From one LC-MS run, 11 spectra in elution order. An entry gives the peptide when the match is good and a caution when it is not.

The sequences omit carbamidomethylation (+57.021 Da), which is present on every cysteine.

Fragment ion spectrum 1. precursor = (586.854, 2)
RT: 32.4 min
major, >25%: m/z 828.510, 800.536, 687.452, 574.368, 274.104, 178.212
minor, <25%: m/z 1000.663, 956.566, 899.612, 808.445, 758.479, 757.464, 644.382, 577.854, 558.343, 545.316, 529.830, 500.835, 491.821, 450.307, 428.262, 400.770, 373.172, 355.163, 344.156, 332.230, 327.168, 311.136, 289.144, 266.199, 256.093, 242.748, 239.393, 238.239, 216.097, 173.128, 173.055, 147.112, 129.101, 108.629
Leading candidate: GDTVLLK[+114.0429]GKK - 95% / GDTVLLKGK[+114.0429]K - 5%
The doubt is over which residue is modified.
PTMs: a diglycine remnant of ubiquitin on K7
Calculated monoisotopic mass: 1171.6925 Da
Matched intensity: 64%
Ion assignments for the leading candidate: 129.101 y1-H2O, 147.112 y1, 173.055 b2, 256.093 b3-H2O, 274.104 b3, 332.230 y3, 355.163 b4-H2O, 373.172 b4, 400.770 y6(2+), 428.262 int K[+114.0429]GK, 450.307 y7(2+), 491.821 y8-H2O(2+), 500.835 y8(2+), 558.343 y9(2+), 574.368 y4, 577.854 precursor-H2O(2+), 687.452 y5, 800.536 y6, 899.612 y7, 1000.663 y8

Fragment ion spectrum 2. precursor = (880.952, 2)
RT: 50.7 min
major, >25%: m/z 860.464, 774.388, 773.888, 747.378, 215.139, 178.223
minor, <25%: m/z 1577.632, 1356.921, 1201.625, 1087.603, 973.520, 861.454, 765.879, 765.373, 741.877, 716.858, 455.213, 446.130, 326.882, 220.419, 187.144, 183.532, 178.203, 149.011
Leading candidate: TLPTM[+15.9949]NNLISQDK[+114.0429]R - 90%
PTMs: oxidation on M5 and a diglycine remnant of ubiquitin on K13
Calculated monoisotopic mass: 1759.8887 Da
Matched intensity: 67%
Ion assignments: 187.144 a2, 215.139 b2, 716.858 y11-NH3(2+), 747.378 y5, 765.373 y12-NH3(2+), 765.879 y12-NH3(2+) M+1, 773.888 y12(2+), 774.388 y12(2+) M+1, 860.464 y6, 1087.603 y8, 1201.625 y9

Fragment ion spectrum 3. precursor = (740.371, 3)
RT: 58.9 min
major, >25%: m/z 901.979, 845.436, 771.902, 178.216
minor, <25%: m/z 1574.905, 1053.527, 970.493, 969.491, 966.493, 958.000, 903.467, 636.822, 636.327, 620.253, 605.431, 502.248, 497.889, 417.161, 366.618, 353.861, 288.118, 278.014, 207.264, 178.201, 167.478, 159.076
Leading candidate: TGEEIFGTIGMRPNAK[+114.0429]NNR - 90%
PTMs: a diglycine remnant of ubiquitin on K16
Calculated monoisotopic mass: 2218.0913 Da
Matched intensity: 56%
Ion assignments: 159.076 b2, 288.118 b3, 417.161 b4, 636.327 y10(2+), 771.902 y13(2+), 845.436 y14(2+), 901.979 y15(2+), 958.000 y16-NH3(2+), 966.493 y16(2+)

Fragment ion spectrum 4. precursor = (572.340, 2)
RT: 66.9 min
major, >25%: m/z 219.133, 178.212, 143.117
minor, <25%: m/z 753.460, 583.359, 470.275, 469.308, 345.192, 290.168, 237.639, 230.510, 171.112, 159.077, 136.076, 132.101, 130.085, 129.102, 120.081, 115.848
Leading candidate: AVNK[+114.0429]LLTASL - 99%
PTMs: a diglycine remnant of ubiquitin on K4
Calculated monoisotopic mass: 1142.6659 Da
Matched intensity: 39%
Ion assignments: 132.101 y1, 143.117 a2, 171.112 b2, 219.133 y2, 290.168 y3, 469.308 int K[+114.0429]LL, 753.460 b6

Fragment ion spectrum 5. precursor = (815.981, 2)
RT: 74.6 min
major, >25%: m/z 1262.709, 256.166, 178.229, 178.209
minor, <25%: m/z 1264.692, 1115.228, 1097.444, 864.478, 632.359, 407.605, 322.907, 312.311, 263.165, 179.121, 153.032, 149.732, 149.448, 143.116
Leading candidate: AAILPTSIFLTNK[+114.0429]K - 50% / AAILPTSIFLTNKK[+114.0429] - 10% / anything else - 40%
The doubt is over which residue is modified.
Ion assignments for the leading candidate: 256.166 b3, 864.478 y6, 1262.709 y10

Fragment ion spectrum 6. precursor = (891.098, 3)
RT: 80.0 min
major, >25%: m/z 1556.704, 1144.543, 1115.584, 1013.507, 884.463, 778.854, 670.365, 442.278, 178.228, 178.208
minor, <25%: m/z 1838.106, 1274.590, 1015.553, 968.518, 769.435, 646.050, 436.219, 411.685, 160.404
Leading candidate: NDGNLK[+114.0429]VIFPDAEMEDVNNPGLR - 90%
PTMs: a diglycine remnant of ubiquitin on K6
Calculated monoisotopic mass: 2670.2708 Da
Matched intensity: 56%
Ion assignments: 442.278 y4, 670.365 y6, 769.435 y7, 778.854 y14(2+), 884.463 y8, 968.518 b8, 1013.507 y9, 1115.584 b9, 1144.543 y10, 1556.704 y14

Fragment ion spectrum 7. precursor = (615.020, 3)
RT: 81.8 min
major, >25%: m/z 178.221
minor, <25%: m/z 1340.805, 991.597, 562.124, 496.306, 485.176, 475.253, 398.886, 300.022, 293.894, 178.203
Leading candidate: YTLDFLVPAK[+114.0429]HLLAK - 55% / anything else - 45%
Ion assignments: 496.306 y8(2+), 991.597 y8

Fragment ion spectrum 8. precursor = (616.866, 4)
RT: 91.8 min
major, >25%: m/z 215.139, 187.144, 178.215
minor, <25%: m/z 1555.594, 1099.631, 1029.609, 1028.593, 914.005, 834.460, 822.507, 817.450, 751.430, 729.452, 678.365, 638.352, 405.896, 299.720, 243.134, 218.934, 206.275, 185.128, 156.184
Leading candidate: TLALIKPDAISK[+114.0429]AGEIIEIINK - 35% / TLALIK[+114.0429]PDAISKAGEIIEIINK - 25% / anything else - 40%
The doubt is over which residue is modified.
Ion assignments for the leading candidate: 187.144 a2, 215.139 b2, 729.452 y6, 1028.593 y9, 1099.631 y10

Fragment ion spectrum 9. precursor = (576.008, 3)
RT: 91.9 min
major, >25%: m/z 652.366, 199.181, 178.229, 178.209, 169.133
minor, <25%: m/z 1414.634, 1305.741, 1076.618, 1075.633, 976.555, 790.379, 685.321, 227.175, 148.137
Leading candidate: LIPVPMVGFK[+114.0429]ELLR - 90%
PTMs: a diglycine remnant of ubiquitin on K10
Calculated monoisotopic mass: 1725.0011 Da
Matched intensity: 38%
Ion assignments: 199.181 a2, 227.175 b2, 652.366 y10(2+), 976.555 y7, 1075.633 y8

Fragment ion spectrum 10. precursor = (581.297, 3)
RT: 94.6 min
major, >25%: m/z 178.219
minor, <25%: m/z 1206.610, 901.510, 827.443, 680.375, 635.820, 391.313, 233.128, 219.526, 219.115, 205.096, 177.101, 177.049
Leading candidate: GFAFITFMFPEHAVK - 90%
PTMs: none
Calculated monoisotopic mass: 1740.8698 Da
Matched intensity: 25%
Ion assignments: 177.101 a2, 205.096 b2, 680.375 y6, 827.443 y7, 1206.610 y10

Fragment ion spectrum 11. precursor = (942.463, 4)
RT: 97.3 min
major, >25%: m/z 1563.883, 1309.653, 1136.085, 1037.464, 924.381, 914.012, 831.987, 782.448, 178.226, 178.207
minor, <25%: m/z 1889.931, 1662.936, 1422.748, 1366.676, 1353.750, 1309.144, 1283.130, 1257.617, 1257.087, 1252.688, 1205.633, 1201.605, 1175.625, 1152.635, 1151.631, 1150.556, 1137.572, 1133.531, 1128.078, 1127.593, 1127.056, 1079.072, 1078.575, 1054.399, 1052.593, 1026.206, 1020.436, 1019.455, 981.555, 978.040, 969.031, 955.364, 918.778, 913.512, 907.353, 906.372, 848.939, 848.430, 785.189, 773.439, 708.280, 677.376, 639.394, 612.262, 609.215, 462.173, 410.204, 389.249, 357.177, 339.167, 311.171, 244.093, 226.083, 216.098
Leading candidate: ENLASDMYLISQMDSDQYVPITTVANLDHIK[+114.0429]K - 95%
PTMs: a diglycine remnant of ubiquitin on K31
Calculated monoisotopic mass: 3765.8230 Da
Matched intensity: 71%
Ion assignments: 216.098 a2, 226.083 b2-H2O, 244.093 b2, 339.167 b3-H2O, 357.177 b3, 389.249 y2, 410.204 b4-H2O, 612.262 b6-H2O, 639.394 y4, 677.376 y11(2+), 773.439 y13-H2O(2+), 782.448 y13(2+), 831.987 y14(2+), 906.372 b8-H2O, 907.353 b8-NH3, 913.512 y15(2+), 914.012 y15(2+) M+1, 924.381 b8, 969.031 y16-NH3(2+), 981.555 y7, 1019.455 b9-H2O, 1020.436 b9-NH3, 1037.464 b9, 1052.593 y8, 1078.575 y18(2+), 1079.072 y18(2+) M+1, 1127.593 y19-NH3(2+), 1133.531 b10-NH3, 1136.085 y19(2+), 1137.572 y29(3+), 1150.556 b10, 1201.605 y20(2+), 1252.688 y10, 1309.144 y22(2+), 1309.653 y22(2+) M+1, 1353.750 y11, 1563.883 y13, 1662.936 y14

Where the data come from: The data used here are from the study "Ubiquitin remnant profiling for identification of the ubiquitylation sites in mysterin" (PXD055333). Organism(s): Homo sapiens. Sample details: strain: HEK293T; material: cells; genotype: mysterin wild type overexpression; extract: K-ε-GG ubiquitin remnant peptide enrichment. Peptides were generated by digestion with trypsin. Spectra were acquired by HCD fragmentation; the instrument was Orbitrap Fusion Lumos.